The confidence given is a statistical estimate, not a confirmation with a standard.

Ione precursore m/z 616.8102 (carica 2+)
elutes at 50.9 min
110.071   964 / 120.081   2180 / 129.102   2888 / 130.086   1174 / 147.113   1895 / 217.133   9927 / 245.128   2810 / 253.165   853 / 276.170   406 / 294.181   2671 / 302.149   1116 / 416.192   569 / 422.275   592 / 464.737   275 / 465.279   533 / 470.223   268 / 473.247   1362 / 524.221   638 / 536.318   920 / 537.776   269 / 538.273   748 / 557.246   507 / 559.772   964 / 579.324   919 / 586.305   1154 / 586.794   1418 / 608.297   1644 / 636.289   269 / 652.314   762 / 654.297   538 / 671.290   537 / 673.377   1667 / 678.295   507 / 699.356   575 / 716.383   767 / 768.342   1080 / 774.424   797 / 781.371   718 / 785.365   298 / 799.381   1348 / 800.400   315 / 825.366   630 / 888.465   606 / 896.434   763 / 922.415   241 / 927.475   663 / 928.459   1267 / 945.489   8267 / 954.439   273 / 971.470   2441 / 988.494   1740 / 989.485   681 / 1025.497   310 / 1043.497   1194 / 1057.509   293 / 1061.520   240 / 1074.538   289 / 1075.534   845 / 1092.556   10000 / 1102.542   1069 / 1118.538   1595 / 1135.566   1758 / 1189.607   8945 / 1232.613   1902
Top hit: PFGNTHNK[Carbamyl]FK (0.90)
Mods: carbamylation on K8 | Molecular formula: C56H81N17O15 | Bond coverage: 9 of 9 | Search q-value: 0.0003 | Protein: Creatine kinase M-type (Ckm, P07310) | Residues: 2-11 | Organism: Mus musculus | Residues whose order the peaks leave open: none
Identified fragments: 110.071 is imm H | 120.081 is imm F | 129.102 is y1-H2O | 130.086 is y1-NH3 | 147.113 is y1 | 217.133 is a2 | 245.128 is b2 | 276.170 is y2-H2O | 294.181 is y2 | 302.149 is b3 | 416.192 is b4 | 465.279 is y3 | 470.223 is b8++ | 559.772 is y9-NH3++ | 579.324 is y4 | 608.297 is p-NH3++ | 636.289 is b6-H2O | 654.297 is b6 | 699.356 is y5-NH3 | 716.383 is y5 | 768.342 is b7 | 800.400 is y6-NH3 | 922.415 is b8-NH3 | 971.470 is y8-NH3 | 988.494 is y8 | 1118.538 is y9-NH3 | 1135.566 is y9 | 1232.613 is p

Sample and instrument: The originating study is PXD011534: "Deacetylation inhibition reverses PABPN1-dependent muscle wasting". Taxonomy: Mus musculus. The sample: genotype: PABPN1 knockdown (shRNA); extract: acetyl-lysine peptide enrichment. Proteins were subjected to digestion with trypsin. The instrument used was Q Exactive.